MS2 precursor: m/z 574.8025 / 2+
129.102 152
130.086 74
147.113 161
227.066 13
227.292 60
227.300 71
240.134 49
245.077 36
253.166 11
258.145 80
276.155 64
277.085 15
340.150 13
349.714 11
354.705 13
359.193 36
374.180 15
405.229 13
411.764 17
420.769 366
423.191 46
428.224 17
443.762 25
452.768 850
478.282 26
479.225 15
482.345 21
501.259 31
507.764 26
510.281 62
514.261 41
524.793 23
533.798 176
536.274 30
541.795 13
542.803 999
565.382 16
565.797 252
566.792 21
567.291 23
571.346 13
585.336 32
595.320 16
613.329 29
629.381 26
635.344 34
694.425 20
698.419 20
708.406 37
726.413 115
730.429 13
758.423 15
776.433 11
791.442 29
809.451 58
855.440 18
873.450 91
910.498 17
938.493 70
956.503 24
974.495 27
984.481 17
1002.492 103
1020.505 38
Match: EDLRVLM(ox)EK (99%)
Elemental formula: C48H85N13O17S; Calculated monoisotopic mass: 1147.5907 Da; Intensity explained: 84%; Source protein: Protein S100-A10 (S100A10, P60903); Precursor neutral mass: 1147.590 Da; Residues the ladder does not order: none
Marked peaks:
129.102 152 y1-H2O
130.086 74 y1-NH3
147.113 161 y1
227.066 13 b2-H2O
227.292 60 none
227.300 71 none
240.134 49 none
245.077 36 b2
253.166 11 none
258.145 80 y2-H2O
276.155 64 y2
277.085 15 M(ox)E internal
340.150 13 b3-H2O
349.714 11 none
354.705 13 b6-H2O²⁺
359.193 36 y3-CH4SO
374.180 15 none
405.229 13 none
411.764 17 none
420.769 366 y7-CH4SO²⁺
423.191 46 y3
428.224 17 b7-H2O²⁺
443.762 25 y7-H2O²⁺
452.768 850 y7²⁺
478.282 26 y8-CH4SO²⁺
479.225 15 none
482.345 21 LRVL internal
501.259 31 none
507.764 26 none
510.281 62 y8²⁺
514.261 41 b4
524.793 23 none
533.798 176 none
536.274 30 y4
541.795 13 none
542.803 999 precursor-CH4SO²⁺
565.382 16 none
565.797 252 precursor-H2O²⁺
566.792 21 none
567.291 23 none
571.346 13 y5-CH4SO
585.336 32 a5
595.320 16 b5-H2O
613.329 29 b5
629.381 26 none
635.344 34 y5
694.425 20 none
698.419 20 a6
708.406 37 b6-H2O
726.413 115 b6
730.429 13 none
758.423 15 none
776.433 11 none
791.442 29 y6
809.451 58 b7-CH4SO
855.440 18 b7-H2O
873.450 91 b7
910.498 17 none
938.493 70 b8-CH4SO
956.503 24 none
974.495 27 a8
984.481 17 b8-H2O
1002.492 103 b8
1020.505 38 none

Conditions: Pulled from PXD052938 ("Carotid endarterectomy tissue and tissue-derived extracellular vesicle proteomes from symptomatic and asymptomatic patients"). Sample source (organism): Homo sapiens. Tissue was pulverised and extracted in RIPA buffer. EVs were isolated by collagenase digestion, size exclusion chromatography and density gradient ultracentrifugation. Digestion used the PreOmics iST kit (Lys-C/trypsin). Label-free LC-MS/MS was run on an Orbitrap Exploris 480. Digestion: trypsin. The spectra come from Orbitrap Exploris 480, and fragmentation was by HCD.